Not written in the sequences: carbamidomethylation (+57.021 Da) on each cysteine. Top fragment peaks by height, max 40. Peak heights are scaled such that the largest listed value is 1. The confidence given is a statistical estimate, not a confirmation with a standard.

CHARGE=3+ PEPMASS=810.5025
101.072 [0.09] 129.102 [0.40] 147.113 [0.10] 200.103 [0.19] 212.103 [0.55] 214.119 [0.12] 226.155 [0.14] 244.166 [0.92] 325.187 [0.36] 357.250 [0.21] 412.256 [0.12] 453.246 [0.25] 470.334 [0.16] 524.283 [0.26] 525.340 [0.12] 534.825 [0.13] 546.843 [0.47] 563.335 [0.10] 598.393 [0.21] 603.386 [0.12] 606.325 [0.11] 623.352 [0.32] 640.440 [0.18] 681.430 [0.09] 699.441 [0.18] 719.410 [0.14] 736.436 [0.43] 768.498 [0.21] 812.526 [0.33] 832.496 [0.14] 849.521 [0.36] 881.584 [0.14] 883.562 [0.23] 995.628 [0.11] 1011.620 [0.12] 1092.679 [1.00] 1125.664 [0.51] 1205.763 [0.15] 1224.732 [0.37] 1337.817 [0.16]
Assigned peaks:
- 147.11: y1
- 244.17: y2
- 357.25: y3
- 470.33: y4
- 640.44: y6
- 768.50: y7
- 881.58: y8
- 995.63: y9
- 1092.68: y10
- 546.84: y10²⁺
- 1205.76: y11
- 603.39: y11²⁺
- 681.43: y13²⁺
- 598.39: b6
- 699.44: b7
- 812.53: b8
- 883.56: b9
- 1011.62: b10
- 534.83: b11²⁺
- 1125.66: b12
- 563.34: b12²⁺
- 1224.73: b13
- 1337.82: b14
- 129.10: y1-H2O
- 226.16: y2-H2O
- 200.10: int. AQ
- 212.10: int. PN
- 214.12: int. GGV
- 325.19: int. LPN
- 412.26: int. IQAV
- 453.25: int. PNIQ
- 524.28: int. PNIQA
- 623.35: int. PNIQAV
- 101.07: imm Q
Match: KLLSGVTIAQGGVLPNIQAVLLPK [0.99]
Mods: none
Elemental formula: C112H197N29O30
Calculated monoisotopic mass: 2428.4781 Da
Explained intensity: 87%
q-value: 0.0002
Stretches of unproven order: K1-V6, A19-V20

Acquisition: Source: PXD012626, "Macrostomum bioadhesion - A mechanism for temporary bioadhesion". Organism(s): Macrostomum lignano. Recorded for this sample: strain: DV1; material: tail tissue; extract: deglycosylated. For digestion, Lys-N was used. Instrument: Q Exactive; fragmentation: HCD.